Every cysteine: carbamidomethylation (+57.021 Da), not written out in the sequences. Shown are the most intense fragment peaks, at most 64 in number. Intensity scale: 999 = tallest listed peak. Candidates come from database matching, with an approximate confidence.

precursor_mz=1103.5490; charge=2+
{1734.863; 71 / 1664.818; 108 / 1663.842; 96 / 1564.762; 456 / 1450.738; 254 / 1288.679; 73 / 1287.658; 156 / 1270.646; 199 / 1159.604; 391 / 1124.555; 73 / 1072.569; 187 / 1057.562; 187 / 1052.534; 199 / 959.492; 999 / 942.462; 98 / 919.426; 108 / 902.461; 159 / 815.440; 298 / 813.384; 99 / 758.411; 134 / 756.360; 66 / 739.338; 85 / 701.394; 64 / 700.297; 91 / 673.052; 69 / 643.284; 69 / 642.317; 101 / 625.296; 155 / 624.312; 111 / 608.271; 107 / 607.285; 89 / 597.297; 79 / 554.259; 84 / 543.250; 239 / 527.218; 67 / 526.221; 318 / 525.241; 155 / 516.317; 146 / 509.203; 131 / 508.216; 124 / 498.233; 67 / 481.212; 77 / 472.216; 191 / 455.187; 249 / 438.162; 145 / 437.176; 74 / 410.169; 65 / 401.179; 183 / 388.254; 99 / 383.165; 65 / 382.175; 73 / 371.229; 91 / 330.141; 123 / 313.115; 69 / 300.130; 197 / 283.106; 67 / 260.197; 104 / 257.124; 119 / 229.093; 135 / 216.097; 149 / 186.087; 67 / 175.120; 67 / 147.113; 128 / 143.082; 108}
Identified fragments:
  959.49 y10
  1564.76 y15
  1159.60 y12
  526.22 b6-NH3
  815.44 y8
  1450.74 y14
  455.19 b5-NH3
  543.25 b6
  1270.65 y13-NH3
  300.13 int. NNA
  472.22 b5
  1072.57 y11
  401.18 int. ATNN
  902.46 y9
  1287.66 y13
  525.24 b6-H2O
  625.30 b7-NH3
  216.10 int. TN
  516.32 y4
  229.09 int. NN
  758.41 y7
  147.11 y1
  330.14 int. TNN
  257.12 int. QQ
  624.31 b7-H2O
  919.43 b9
  143.08 b2
  260.20 y2
  642.32 b7
  388.25 y3
  942.46 y10-NH3
  1663.84 y16
  371.23 y3-NH3
  739.34 b8-NH3
  1734.86 y17
  186.09 int. NA
  756.36 b8
  701.39 y6
Assignment: AATNNAVNYQSIGSGGGQQQIK
Confidence: 99%
Other candidates: none found
PTMs: none
Precursor error: +2.7 ppm
Source protein: Phosphate-binding protein PstS (pstS, A0ABR4RAZ4)
Location: 48-69

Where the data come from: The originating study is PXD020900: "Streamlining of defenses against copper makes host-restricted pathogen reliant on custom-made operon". Derived from Bordetella bronchiseptica. Conditions of this sample: material: cells; medium: Stainer-Scholte medium. The protease used was trypsin. The mass spectrometer used for acquisition was Q Exactive.